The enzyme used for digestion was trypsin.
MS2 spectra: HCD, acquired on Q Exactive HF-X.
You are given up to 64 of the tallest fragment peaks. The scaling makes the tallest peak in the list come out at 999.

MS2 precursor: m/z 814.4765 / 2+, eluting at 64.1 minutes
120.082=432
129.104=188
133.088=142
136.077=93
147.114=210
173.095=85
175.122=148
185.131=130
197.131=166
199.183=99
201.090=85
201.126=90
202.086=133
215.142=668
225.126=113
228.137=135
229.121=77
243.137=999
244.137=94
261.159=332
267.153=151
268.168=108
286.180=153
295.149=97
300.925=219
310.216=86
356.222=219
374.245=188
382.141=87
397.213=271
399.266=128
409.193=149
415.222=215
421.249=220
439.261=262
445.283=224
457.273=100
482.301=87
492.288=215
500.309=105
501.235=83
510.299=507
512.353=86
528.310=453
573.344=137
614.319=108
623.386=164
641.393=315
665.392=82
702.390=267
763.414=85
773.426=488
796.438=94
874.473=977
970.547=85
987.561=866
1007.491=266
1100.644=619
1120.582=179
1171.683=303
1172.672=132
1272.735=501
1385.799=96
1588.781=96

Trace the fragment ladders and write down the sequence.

The precursor m/z of 814.4765 at charge 2+ translates to a neutral mass of 1626.938 Da.

The y series goes from the C-terminus, and its starting value is water plus a proton (19.018):
y1 147.114: +128.096 = K
y2 261.159: +114.045 = N
y3 374.245: +113.086 = L/I
y4 445.283: +71.038 = A
y5 573.344: +128.061 = Q
y6 702.390: +129.046 = E
y7 773.426: +71.036 = A
y8 874.473: +101.047 = T
y9 987.561: +113.088 = L/I
y10 1100.644: +113.083 = L/I
y11 1171.683: +71.039 = A
y12 1272.735: +101.052 = T
Last y ion to MH+: 355.21 = an open gap

The b ladder begins at 1.007 (a proton) and is read from the N-terminus:
b2 243.137: +242.130 = a gap, perhaps E + L/I, or K + N
b3 356.222: +113.085 = L/I
b4 457.273: +101.051 = T
b5 528.310: +71.037 = A
b6 641.393: +113.083 = L/I

The steps fix <242.130>LTALLTAEQALNK, where a mass stands for residues that they leave open. L stands for leucine or isoleucine, which have the same mass.

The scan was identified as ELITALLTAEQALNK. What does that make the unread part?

- EL: calculated 242.127, observed 242.130
Its calculated mass is 1626.919 Da, and the precursor gives 1626.938.

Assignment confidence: confident
Fragment annotation: 243.137 = b2, 874.473 = y8, 987.561 = y9, 215.142 = a2, 1100.644 = y10, 510.299 = b5-H2O, 1272.735 = y12, 773.426 = y7, 528.310 = b5, 261.159 = y2, 641.393 = b6, 1171.683 = y11, 702.390 = y6, 439.261 = b4-H2O, 445.283 = y4, 356.222 = b3, 415.222 = int(LTAE), 147.114 = y1, 129.104 = y1-H2O, 374.245 = y3, 623.386 = b6-H2O, 286.180 = int(ITA), 573.344 = y5, 228.137 = int(LN), 185.131 = int(AL), 399.266 = int(LITA), 225.126 = b2-H2O, 268.168 = int(ITA-H2O), 457.273 = b4, 173.095 = int(TA), 201.090 = int(AE)